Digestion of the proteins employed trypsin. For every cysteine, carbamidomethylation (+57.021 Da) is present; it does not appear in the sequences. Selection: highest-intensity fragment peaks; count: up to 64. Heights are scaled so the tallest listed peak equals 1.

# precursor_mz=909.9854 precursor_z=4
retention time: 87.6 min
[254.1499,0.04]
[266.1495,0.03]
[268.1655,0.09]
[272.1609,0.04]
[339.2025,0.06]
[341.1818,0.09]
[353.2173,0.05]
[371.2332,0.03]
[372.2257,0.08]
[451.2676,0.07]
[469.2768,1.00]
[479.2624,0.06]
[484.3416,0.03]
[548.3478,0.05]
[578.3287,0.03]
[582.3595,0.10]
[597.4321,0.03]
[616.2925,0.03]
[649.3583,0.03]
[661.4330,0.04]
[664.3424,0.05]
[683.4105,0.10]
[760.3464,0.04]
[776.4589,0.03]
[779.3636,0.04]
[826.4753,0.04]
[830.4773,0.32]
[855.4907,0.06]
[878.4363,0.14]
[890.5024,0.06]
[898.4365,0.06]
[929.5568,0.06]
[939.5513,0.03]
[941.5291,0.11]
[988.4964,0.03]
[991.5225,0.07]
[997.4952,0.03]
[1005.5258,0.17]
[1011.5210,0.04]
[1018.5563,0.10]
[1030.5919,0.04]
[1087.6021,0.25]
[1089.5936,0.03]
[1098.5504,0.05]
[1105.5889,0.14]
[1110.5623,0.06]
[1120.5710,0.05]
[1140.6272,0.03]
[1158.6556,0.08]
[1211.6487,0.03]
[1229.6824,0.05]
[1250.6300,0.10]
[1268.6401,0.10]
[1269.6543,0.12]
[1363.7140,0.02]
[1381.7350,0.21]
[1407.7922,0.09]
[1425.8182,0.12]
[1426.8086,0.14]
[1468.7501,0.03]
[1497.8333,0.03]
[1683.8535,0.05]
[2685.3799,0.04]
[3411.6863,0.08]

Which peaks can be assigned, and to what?
254.1499  b3-18
266.1495  internal PPA
268.1655  internal APV
272.1609  b3
339.2025  internal APVA
353.2173  b4-18
371.2332  b4
372.2257  y4
469.2768  y5
582.3595  y6
683.4105  y7
830.4773  y8
855.4907  b8
929.5568  y9
1018.5563  b9
1030.5919  y10
1087.6021  y11
1105.5889  b10
1140.6272  y12-18
1158.6556  y12
1229.6824  y13
1250.6300  b11-18
1268.6401  b11
1269.6543  b11 M+1
1363.7140  b12-18
1381.7350  b12
1407.7922  y15-18
1425.8182  y15
1468.7501  b13
1683.8535  b15

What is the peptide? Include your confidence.
AVTVLDKQYSYLSQSSDAALAPVAAGTVFTLPPAGK (confident, 99%)

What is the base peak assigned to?
m/z 469.2768 is y5: the last 5 residues (PPAGK), charge 1+.

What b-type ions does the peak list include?
b3, b4, b8, b9, b10, b11, b12, b13 and b15.

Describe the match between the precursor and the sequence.
With a calculated m/z of 909.9844, the error comes to +1.0 ppm.

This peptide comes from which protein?
Minor extracellular protease vpr (SMACR_06677, A0A8S8ZWB8), residues 726 to 761.